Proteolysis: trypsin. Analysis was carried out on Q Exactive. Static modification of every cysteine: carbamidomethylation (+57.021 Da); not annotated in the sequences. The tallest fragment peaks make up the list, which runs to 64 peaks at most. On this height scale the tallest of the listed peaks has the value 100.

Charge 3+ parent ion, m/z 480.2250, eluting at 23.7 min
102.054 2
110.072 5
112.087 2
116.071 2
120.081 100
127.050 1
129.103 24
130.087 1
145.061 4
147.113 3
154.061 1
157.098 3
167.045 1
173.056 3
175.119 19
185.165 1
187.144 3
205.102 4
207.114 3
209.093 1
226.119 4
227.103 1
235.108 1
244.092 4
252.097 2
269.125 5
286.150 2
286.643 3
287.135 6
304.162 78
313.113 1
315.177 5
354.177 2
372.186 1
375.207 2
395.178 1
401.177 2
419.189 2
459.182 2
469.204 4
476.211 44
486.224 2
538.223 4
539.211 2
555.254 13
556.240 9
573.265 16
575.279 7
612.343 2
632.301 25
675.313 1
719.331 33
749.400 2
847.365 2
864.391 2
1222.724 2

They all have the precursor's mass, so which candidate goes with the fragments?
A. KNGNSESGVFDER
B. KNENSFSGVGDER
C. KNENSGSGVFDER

B (KNENSFSGVGDER).

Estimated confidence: 0.99
Labelled peaks: 102.054 is immonium E, 112.087 is immonium R-NH3, 120.081 is immonium F, 127.050 is internal SG-H2O, 129.103 is internal GV-CO, 145.061 is internal SG, 157.098 is internal GV, 173.056 is internal GD, 175.119 is y1, 226.119 is b2-NH3, 235.108 is b4-NH3++, 244.092 is internal NE, 286.150 is y2-H2O, 287.135 is b5++, 304.162 is y2, 354.177 is b3-H2O, 372.186 is b3, 395.178 is b7-H2O++, 401.177 is y3-H2O, 419.189 is y3, 459.182 is y4-NH3, 469.204 is b4-NH3, 476.211 is y4, 555.254 is b5-H2O, 556.240 is b5-NH3, 573.265 is b5, 575.279 is y5, 632.301 is y6, 719.331 is y7, 847.365 is b8-NH3, 864.391 is b8